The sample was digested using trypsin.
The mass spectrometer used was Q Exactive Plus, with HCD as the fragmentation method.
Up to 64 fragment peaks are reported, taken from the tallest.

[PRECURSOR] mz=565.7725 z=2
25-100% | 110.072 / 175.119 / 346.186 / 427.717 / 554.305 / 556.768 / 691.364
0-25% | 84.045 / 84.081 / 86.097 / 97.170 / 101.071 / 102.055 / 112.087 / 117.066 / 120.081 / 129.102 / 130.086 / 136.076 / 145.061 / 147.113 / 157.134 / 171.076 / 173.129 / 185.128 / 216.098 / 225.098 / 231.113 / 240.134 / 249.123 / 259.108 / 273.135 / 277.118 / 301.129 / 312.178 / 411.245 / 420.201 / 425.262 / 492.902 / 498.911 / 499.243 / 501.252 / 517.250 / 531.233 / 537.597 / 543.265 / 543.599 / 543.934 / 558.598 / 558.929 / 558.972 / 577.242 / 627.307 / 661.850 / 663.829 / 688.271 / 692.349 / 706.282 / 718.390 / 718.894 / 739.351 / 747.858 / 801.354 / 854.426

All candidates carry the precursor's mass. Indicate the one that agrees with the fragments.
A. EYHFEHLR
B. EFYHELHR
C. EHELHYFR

Option B. Looking at matched b and y ions, we get 6 for A, 12 for B and 2 for C.

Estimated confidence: firm
Explained peaks:
84.045  imm. E-H2O
86.097  imm. L/I
102.055  a1
110.072  imm. H
112.087  imm. R-NH3
120.081  imm. F
136.076  imm. Y
175.119  y1
249.123  a2
259.108  b2-H2O
273.135  internal YH-CO
277.118  b2
301.129  internal YH
312.178  y2
346.186  y5²⁺
425.262  y3
427.717  y6²⁺
501.252  y7²⁺
517.250  internal HELH
554.305  y4
556.768  precursor-H2O²⁺
577.242  b4
688.271  b5-H2O
691.364  y5
706.282  b5
801.354  b6-H2O
854.426  y6